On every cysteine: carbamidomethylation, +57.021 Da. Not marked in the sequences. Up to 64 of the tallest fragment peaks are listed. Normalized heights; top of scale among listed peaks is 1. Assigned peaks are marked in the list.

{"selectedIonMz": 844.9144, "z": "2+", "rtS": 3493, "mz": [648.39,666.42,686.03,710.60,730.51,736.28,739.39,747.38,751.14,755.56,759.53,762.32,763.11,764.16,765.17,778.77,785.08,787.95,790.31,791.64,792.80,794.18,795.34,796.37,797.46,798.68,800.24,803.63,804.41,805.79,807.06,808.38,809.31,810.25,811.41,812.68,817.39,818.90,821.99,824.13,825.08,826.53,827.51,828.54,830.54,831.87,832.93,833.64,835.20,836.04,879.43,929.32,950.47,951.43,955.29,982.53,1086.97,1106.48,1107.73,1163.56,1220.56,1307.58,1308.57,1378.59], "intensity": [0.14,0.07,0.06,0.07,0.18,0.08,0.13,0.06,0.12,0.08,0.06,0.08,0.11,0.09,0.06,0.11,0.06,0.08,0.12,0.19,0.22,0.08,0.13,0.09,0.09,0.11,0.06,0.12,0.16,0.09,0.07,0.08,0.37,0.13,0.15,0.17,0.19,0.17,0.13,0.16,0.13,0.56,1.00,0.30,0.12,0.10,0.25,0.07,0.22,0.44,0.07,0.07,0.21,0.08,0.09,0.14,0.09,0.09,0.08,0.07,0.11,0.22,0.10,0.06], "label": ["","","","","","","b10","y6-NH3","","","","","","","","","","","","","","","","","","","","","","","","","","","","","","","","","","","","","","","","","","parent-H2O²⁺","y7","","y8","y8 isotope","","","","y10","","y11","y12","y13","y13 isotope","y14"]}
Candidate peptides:
  PAAAASGGGVADAEELFR | confident, 99%
PTMs: none | Monoisotopic mass: 1687.8166 Da | Error: -1.4 ppm | Cleavages seen: 7 of 17 | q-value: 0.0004 | Measured neutral mass: 1687.814 Da | Order taken from the database: P1-A4, G9-V10, D12-R18

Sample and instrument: enzyme=trypsin. Fragmentation mode: CID. Low-resolution MS/MS; allow 0.5 m/z on fragment masses.